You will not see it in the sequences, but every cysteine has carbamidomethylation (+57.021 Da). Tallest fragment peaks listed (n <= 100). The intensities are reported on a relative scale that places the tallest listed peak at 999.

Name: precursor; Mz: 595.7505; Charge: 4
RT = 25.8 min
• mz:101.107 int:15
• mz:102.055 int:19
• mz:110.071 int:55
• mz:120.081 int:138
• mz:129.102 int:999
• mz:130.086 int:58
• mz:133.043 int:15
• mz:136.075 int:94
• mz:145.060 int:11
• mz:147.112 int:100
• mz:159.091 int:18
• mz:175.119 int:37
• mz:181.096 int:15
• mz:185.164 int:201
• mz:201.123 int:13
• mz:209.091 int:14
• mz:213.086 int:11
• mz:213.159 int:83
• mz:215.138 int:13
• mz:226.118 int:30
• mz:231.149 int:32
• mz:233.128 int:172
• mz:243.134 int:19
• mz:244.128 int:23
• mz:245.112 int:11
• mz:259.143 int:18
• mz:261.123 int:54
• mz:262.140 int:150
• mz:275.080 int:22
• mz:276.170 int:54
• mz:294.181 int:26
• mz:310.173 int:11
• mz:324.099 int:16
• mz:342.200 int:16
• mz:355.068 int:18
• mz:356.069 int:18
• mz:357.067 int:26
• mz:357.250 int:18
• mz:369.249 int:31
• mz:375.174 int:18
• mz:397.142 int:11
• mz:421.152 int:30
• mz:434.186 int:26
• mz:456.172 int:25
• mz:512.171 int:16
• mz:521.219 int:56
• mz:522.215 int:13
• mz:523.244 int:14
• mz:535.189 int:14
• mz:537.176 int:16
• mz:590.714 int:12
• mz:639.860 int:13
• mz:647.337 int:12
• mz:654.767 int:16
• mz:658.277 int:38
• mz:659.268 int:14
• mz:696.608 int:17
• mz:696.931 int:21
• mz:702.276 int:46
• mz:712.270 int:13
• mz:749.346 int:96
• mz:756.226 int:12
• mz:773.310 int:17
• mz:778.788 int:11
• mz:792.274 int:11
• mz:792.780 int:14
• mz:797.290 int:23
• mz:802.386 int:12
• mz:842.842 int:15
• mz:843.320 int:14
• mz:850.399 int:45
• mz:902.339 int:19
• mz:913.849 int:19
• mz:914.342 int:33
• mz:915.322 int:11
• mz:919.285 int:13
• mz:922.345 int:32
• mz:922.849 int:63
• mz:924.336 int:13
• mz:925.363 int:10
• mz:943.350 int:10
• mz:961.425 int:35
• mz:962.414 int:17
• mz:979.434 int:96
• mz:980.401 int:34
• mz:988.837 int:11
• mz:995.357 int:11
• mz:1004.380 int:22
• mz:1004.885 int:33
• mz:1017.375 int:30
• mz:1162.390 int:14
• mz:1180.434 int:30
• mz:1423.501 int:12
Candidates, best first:
  FKPYCNFDKYDEDHSGDDK [secure, 99%]
PTMs: only the fixed ones | Formula: C104H142N26O37S | Theoretical neutral mass: 2378.9750 Da | Precursor mass error: -0.9 ppm | Protein match: E3 ubiquitin-protein ligase UBR4 (UBR4, Q5T4S7) | Location: 4638-4656 | Protein's organism: Homo sapiens | Residues the ladder does not order: F1-K2, N6-F7, G16-D17
Interpreted peaks:
y1-H2O: 129.102
y2: 262.140
imm(F): 120.081
y1: 147.112
imm(Y): 136.075
y15^2+: 922.849
y1-NH3: 130.086
y5: 521.219
imm(H): 110.071
b2: 276.170
y17^3+: 702.276
y6: 658.277
y16^2+ 13C: 1004.885
y15-NH3^2+: 914.342
y10: 1180.434
internal PYC: 421.152
y9: 1017.375
y4: 434.186
y2-H2O: 244.128
internal PYCNFD: 797.290
y16^2+: 1004.380
imm(E): 102.055
y15-H2O^2+: 913.849
y8: 902.339
b2-NH3: 259.143
y7: 773.310
y11^2+: 654.767
internal CNFD: 537.176
imm(K): 101.107
imm(C(cam)): 133.043
y14^2+: 842.842
internal DKYD: 522.215
y12^2+: 712.270
y10^2+: 590.714
internal DHSG: 397.142
y2-NH3: 245.112

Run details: Source organism: Homo sapiens. Recorded for this sample: run type: fraction series; strain: MHCC97H; material: cells; health: hepatocellular carcinoma; method: Q Exactive, data-dependent LC-MS/MS. Fragmentation: HCD.